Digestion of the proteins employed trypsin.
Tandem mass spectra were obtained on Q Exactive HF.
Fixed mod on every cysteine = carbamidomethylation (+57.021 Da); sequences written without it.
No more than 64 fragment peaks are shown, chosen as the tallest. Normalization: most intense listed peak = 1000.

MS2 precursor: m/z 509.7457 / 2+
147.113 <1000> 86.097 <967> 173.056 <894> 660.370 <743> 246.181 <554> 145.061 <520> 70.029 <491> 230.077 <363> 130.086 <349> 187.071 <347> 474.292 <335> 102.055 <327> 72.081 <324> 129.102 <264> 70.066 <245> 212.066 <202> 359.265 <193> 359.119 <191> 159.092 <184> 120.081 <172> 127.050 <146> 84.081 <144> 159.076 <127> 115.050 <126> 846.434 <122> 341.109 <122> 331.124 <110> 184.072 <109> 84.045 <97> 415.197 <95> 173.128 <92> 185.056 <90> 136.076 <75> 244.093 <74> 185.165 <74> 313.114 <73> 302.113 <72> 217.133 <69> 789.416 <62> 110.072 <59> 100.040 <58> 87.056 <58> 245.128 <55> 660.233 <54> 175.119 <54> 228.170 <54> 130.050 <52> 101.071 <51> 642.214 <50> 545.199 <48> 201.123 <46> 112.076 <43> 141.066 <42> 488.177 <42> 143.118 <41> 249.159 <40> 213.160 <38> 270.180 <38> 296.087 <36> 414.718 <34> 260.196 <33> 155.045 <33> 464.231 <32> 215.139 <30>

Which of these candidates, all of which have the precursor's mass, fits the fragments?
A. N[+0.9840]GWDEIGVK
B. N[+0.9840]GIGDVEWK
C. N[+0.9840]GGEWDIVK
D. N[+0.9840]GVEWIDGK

Which one? C, N[+0.9840]GGEWDIVK.

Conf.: 99%
Peaks accounted for: y1 = 147.113; immonium L/I = 86.097; b2 = 173.056; y5 = 660.370; y2 = 246.181; a2 = 145.061; b3 = 230.077; y1-NH3 = 130.086; internal GE = 187.071; y4 = 474.292; immonium E = 102.055; immonium V = 72.081; y1-H2O = 129.102; b3-H2O = 212.066; y3 = 359.265; b4 = 359.119; immonium W = 159.092; immonium K-NH3 = 84.081; internal GE-CO = 159.076; internal GG = 115.050; y7 = 846.434; b4-H2O = 341.109; a4 = 331.124; immonium E-H2O = 84.045; internal WDI = 415.197; internal GGE = 244.093; internal IV-CO = 185.165; internal WD = 302.113; y6 = 789.416; internal GG-CO = 87.056; y2-H2O = 228.170; b6-H2O = 642.214; b5 = 545.199; internal GEWD = 488.177; internal IV = 213.160; y7-H2O(2+) = 414.718; b2-H2O = 155.045